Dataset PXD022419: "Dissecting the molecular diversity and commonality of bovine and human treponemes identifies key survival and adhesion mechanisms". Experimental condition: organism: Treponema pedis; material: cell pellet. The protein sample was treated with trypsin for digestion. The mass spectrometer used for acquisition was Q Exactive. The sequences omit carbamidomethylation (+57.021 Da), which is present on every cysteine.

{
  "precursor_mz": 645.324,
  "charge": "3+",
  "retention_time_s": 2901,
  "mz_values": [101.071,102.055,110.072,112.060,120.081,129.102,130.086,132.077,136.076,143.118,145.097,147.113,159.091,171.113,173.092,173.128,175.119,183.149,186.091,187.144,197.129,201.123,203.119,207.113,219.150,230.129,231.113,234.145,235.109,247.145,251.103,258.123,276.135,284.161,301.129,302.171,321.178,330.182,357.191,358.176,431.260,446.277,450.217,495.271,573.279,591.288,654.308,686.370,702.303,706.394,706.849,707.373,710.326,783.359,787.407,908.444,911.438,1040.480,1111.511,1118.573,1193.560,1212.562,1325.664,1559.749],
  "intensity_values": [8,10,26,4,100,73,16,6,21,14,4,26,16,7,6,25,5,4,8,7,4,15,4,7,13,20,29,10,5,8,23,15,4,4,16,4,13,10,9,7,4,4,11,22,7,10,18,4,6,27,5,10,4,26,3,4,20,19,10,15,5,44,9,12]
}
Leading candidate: QFVFSITAEKEGFESSK [99%]
Elemental formula: C88H132N20O29
Cleavages seen: 14 of 16
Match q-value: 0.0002
Protein: Late competence development protein ComFB (TPE_2529, S6A514)
Peak assignments: {"a1+": 101.07, "Imm-E": 102.06, "Imm-F": 120.08, "y1-H2O+": 129.10, "y1-NH3+": 130.09, "int. TA-CO": 145.10, "y1+": 147.11, "int. TA": 173.09, "int. SI-CO": 173.13, "int. SI": 201.12, "int. FS-CO": 207.11, "int. FV-CO": 219.15, "y2+": 234.15, "int. FS": 235.11, "int. FV": 247.15, "b2-H2O+": 258.12, "b2+": 276.14, "int. SIT-H2O": 284.16, "int. SIT": 302.17, "y3+": 321.18, "b3-H2O+": 357.19, "b3-NH3+": 358.18, "y4+": 450.22, "b5-H2O+": 591.29, "y6+": 654.31, "y13++": 706.85, "y7+": 783.36, "y8+": 911.44, "y9+": 1040.48, "y10+": 1111.51, "y11+": 1212.56, "y12+": 1325.66, "y14+": 1559.75}